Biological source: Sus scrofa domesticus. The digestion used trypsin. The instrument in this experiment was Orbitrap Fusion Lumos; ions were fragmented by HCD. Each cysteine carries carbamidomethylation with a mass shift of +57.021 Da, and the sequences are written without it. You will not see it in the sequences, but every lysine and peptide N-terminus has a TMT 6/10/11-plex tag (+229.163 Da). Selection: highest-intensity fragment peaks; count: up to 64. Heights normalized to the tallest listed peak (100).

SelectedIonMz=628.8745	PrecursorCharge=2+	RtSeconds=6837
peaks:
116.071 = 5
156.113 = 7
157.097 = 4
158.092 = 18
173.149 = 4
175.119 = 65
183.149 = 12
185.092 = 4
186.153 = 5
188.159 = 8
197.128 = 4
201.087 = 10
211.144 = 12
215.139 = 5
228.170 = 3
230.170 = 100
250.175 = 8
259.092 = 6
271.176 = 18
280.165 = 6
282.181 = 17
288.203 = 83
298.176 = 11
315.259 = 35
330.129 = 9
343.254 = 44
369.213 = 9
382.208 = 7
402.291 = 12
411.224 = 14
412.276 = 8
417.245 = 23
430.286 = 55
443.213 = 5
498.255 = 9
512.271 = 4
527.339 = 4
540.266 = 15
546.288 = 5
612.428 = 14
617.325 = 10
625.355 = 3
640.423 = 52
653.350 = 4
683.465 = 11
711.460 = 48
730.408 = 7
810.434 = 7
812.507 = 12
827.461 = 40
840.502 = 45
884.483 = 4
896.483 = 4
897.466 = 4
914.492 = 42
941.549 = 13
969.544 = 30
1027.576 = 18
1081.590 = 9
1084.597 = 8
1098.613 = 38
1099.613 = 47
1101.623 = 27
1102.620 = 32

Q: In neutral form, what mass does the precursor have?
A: A neutral mass of 1255.734 Da follows from (m/z − 1.00728) × 2.

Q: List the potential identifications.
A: {"LSPLAEELR": 0.99}

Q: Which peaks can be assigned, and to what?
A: 157.097 internal SP-CO | 158.092 y1-NH3 | 175.119 y1 | 183.149 internal PL-CO | 185.092 internal SP | 201.087 internal AE | 211.144 internal PL | 230.170 tag ion | 259.092 internal EE | 271.176 y2-NH3 | 280.165 internal SPL-H2O | 282.181 internal PLA | 288.203 y2 | 298.176 internal SPL | 315.259 a1 | 330.129 internal AEE | 343.254 b1 | 369.213 internal SPLA | 402.291 a2 | 411.224 internal PLAE | 412.276 b2-H2O | 417.245 y3 | 430.286 b2 | 443.213 internal LAEE | 527.339 b3 | 540.266 internal PLAEE | 546.288 y4 | 612.428 a4 | 617.325 y5 | 640.423 b4 | 653.350 internal PLAEEL | 683.465 a5 | 711.460 b5 | 730.408 y6 | 810.434 y7-NH3 | 812.507 a6 | 827.461 y7 | 840.502 b6 | 896.483 y8-H2O | 897.466 y8-NH3 | 914.492 y8 | 941.549 a7 | 969.544 b7